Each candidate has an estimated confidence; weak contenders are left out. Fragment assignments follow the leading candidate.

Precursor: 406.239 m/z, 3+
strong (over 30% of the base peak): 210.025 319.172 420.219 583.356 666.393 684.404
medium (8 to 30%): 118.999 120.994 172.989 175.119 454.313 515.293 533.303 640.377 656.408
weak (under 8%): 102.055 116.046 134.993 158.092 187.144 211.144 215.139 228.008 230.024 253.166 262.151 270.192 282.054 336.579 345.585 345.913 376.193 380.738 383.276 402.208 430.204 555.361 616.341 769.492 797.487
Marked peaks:
175.119 y1
262.151 y2
319.172 y3
420.219 y4
533.303 y5
270.192 b2
383.276 b3
454.313 b4
583.356 b5
684.404 b6
797.487 b7
158.092 y1-NH3
402.208 y4-H2O
515.293 y5-H2O
616.341 y6-H2O
253.166 b2-NH3
666.393 b6-H2O
555.361 a5
656.408 a6
769.492 a7
187.144 int TL-CO
215.139 int TL
102.055 E immonium
Best candidate: LRIAETLTGSR [0.99]
Calculated mass: 1215.6935 Da | Share of listed intensity explained: 73% | Source protein: Allophycocyanin alpha chain (apcA, Q01951) | Residues: 37-47 | Species: Synechocystis sp. | Precursor neutral mass: 1215.695 Da

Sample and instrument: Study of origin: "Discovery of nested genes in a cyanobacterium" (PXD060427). The analysed material came from Synechocystis sp. PCC 6803. Experimental condition: strain: PCC 6803 wild type; material: cells; genotype: wild type carrying rhamnose-inducible FLAG-tagged protein plasmid; medium: CD medium, high-density cultivation; time: 24 h after rhamnose induction; extract: anti-FLAG co-immunoprecipitation eluate. Protease: trypsin. Measurements were performed with Q Exactive HF as the instrument. The peak lists were processed by MaxQuant, which moves fragments of known charge to their 1+ m/z.